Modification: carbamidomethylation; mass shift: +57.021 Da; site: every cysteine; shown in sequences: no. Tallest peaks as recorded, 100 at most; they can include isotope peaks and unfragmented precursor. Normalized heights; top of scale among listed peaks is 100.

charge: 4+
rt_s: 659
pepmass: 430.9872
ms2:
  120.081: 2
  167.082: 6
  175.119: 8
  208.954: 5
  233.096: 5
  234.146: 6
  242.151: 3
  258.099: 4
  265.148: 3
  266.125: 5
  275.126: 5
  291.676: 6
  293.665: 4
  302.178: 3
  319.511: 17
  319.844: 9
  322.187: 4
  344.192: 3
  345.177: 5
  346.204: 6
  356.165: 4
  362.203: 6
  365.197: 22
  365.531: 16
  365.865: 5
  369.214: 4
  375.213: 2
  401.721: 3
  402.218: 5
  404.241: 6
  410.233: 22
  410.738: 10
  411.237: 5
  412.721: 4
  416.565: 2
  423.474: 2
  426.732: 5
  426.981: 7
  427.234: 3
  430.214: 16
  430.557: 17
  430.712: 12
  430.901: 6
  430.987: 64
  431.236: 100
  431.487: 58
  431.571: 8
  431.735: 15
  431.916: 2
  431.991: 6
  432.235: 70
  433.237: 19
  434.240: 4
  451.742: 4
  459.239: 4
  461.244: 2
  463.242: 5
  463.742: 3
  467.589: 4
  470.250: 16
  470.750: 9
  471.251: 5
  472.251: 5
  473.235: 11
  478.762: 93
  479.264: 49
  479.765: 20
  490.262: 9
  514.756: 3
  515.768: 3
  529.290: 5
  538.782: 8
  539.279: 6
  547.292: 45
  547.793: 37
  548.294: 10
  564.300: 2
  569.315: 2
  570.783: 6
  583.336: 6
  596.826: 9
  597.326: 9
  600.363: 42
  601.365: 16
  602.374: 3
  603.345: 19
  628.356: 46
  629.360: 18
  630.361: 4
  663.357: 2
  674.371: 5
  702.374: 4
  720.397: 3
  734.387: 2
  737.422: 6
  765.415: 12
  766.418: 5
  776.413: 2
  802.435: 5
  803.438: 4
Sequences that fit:
1) R(+14.02)FGGPVHHQAQR(+14.02)FR 0.85
Modifications: methylation on R1 and methylation on R12 | Precursor mass error: +0.9 ppm | Explained intensity: 73% | Backbone bonds with an ion: 9 of 13 | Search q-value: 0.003 | From protein: ELAV-like protein 1 (ELAVL1, Q15717) | Measured neutral mass: 1719.920 Da | Order not shown by the fragments: R1-F2, G4-P5, A10-R12
Peaks accounted for:
175.119: y1+
322.187: y2+
346.204: y5++
410.233: y6++
478.762: y7++
319.511: y7+++
547.292: y8++
365.197: y8+++
596.826: y9++
702.374: y12++
375.213: b3+
529.290: b5+
265.148: b5++
628.356: b6+
765.415: b7+
451.742: b8++
515.768: b9++
674.371: y5-NH3+
802.435: y6-NH3+
401.721: y6-NH3++
470.250: y7-NH3++
538.782: y8-NH3++
600.363: a6+
737.422: a7+
426.732: prec-NH3++++
430.987: prec++++
266.125: internal HQ
275.126: internal HH
120.081: immonium F
319.844: y7+++ M+1
365.531: y8+++ M+1
365.865: y8+++ M+2
410.738: y6++ M+1
411.237: y6++ M+2
426.981: prec-NH3++++ M+1
427.234: prec-NH3++++ M+2
431.236: prec++++ M+1
431.487: prec++++ M+2
431.735: prec++++ M+3
470.750: y7-NH3++ M+1
471.251: y7-NH3++ M+2
479.264: y7++ M+1
479.765: y7++ M+2
539.279: y8-NH3++ M+1
547.793: y8++ M+1
548.294: y8++ M+2
597.326: y9++ M+1
601.365: a6+ M+1
602.374: a6+ M+2
629.360: b6+ M+1
630.361: b6+ M+2
766.418: b7+ M+1
803.438: y6-NH3+ M+1

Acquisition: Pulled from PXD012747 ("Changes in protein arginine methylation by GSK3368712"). Sample organism: Homo sapiens. Urea lysis, reduction, alkylation, trypsin digestion, C18 desalting; immunoaffinity enrichment (MethylScan) with mono-methyl, asymmetric and symmetric dimethyl arginine motif antibodies; STAGE tip cleanup, secondary trypsin digest; label-free LC-MS/MS on Orbitrap Fusion Lumos. Proteins were digested with trypsin. Peptide fragmentation: HCD.